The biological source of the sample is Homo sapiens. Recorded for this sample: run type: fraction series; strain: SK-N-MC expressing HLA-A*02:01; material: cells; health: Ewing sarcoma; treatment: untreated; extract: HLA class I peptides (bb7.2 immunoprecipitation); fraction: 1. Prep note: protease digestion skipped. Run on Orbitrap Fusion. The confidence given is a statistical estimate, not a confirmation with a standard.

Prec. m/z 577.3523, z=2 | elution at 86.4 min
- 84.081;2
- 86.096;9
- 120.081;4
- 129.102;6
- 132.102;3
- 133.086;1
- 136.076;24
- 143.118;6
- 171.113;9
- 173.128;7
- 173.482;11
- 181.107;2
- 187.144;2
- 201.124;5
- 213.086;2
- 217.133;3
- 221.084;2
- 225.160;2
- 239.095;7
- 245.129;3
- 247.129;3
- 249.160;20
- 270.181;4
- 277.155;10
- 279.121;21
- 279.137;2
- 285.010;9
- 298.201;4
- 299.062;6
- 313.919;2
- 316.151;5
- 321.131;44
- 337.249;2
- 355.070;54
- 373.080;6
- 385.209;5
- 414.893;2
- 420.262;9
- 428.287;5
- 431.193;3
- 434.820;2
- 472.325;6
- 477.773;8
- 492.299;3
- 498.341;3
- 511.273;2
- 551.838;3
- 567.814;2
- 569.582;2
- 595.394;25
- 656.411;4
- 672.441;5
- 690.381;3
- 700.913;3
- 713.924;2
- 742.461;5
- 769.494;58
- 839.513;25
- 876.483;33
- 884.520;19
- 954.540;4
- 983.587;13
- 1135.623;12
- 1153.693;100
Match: VAVDPSILARL
Probability: 99%
Modified residues: none
Molecular formula: C52H92N14O15
Calculated monoisotopic mass: 1152.6867 Da
Precursor mass error: +2.9 ppm
Share of listed intensity explained: 36%
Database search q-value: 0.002
Species: Homo sapiens
Residues whose order the peaks leave open: V1-A2, S6-I7, L8-R10
Assignments:
* 86.096 = L/I immonium
* 132.102 = y1
* 143.118 = a2
* 171.113 = b2
* 270.181 = b3
* 385.209 = b4
* 472.325 = y4
* 492.299 = y9(2+)
* 672.441 = y6
* 769.494 = y7
* 884.520 = y8
* 983.587 = y9
* 1153.693 = precursor
Likely interfering peptide: SLDPFPPRIL (2+, m/z 577.83): b2 201.124, b3 316.151, y4 498.341, y5 595.394, y6 742.461, y7 839.513, y8 954.540